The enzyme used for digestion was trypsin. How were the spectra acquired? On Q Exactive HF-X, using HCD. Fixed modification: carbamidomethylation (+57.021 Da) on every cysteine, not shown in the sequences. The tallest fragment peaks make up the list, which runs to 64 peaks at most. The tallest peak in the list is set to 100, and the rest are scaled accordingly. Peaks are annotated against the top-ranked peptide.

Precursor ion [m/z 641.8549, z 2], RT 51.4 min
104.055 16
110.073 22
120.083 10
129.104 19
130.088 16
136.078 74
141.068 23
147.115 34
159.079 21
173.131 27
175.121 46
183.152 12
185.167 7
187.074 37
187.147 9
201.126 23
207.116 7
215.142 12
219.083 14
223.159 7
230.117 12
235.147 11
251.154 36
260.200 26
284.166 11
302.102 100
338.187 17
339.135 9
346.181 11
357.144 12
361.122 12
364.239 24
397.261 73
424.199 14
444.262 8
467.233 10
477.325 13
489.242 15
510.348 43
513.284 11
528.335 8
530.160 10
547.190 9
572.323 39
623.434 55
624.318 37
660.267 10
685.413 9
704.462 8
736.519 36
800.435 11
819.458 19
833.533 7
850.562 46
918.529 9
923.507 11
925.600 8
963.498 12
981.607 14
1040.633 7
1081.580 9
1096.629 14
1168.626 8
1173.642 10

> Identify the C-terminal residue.
Residue: lysine (K).

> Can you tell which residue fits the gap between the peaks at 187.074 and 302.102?
Between the peaks lies a gap of 115.028, matching aspartate (D), for which the residue mass is 115.027.

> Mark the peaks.
302.102 (b3), 397.261 (y3), 623.434 (y5), 850.562 (y7), 510.348 (y4), 187.074 (b2), 251.154 (IH internal), 736.519 (y6), 147.115 (y1), 260.200 (y2), 364.239 (LIH internal), 110.073 (immonium H), 159.079 (a2), 129.104 (y1-H2O), 104.055 (immonium M), 130.088 (y1-NH3), 1096.629 (y9), 981.607 (y8), 477.325 (LLIH internal), 361.122 (DMN internal), 530.160 (b5-NH3), 547.190 (b5), 223.159 (IH-CO internal), 833.533 (y7-NH3)

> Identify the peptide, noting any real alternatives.
ADDMNLLIHLK, 0.99

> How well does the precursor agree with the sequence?
With a calculated m/z of 641.8448, the error comes to +15.7 ppm.

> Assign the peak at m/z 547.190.
It is b5 at m/z 547.190: the first 5 residues (ADDMN), charge 1+.

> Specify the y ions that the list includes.
y1, y2, y3, y4, y5, y6, y7, y8 and y9.

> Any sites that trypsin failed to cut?
Zero.